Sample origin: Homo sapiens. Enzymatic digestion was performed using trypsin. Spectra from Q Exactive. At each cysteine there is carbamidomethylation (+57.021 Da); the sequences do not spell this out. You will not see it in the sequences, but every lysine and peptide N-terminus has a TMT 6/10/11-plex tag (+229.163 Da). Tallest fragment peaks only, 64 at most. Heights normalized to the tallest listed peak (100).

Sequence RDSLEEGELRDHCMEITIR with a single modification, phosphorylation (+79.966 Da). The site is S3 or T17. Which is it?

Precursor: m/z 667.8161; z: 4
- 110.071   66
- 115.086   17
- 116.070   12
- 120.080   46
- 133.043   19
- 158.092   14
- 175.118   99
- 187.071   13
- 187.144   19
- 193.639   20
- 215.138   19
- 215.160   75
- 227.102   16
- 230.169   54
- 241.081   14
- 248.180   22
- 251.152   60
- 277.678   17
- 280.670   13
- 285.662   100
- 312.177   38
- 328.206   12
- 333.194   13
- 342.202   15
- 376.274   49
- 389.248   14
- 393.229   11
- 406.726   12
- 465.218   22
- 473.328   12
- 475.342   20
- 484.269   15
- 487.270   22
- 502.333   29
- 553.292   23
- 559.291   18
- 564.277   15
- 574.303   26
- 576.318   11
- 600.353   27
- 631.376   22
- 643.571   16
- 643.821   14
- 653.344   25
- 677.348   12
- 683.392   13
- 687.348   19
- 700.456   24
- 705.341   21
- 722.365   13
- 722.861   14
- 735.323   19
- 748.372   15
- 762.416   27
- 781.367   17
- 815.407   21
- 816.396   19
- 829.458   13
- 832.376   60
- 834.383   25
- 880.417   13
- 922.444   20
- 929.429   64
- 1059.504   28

The assignment to S3 agrees with y4 at 502.333, y6 at 762.416 and y8 at 1059.504, while the assignment to T17 does not. The site is S3, and the peptide is written RDS[Phospho]LEEGELRDHCMEITIR.

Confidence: almost certain, 99%
Peaks accounted for: 285.662 [b3-H3PO4++]; 175.118 [y1]; 110.071 [immonium H]; 251.152 [b2++]; 230.169 [cleaved tag]; 502.333 [y4]; 1059.504 [y8]; 762.416 [y6]; 631.376 [y5]; 922.444 [y7]; 193.639 [b1++]; 133.043 [immonium C(cam)]; 484.269 [b2-NH3]; 342.202 [b4-H3PO4++]; 564.277 [b8-H3PO4++]; 158.092 [y1-NH3]; 722.861 [y11++ isotope]; 389.248 [y3]; 722.365 [y11++]; 406.726 [b5-H3PO4++]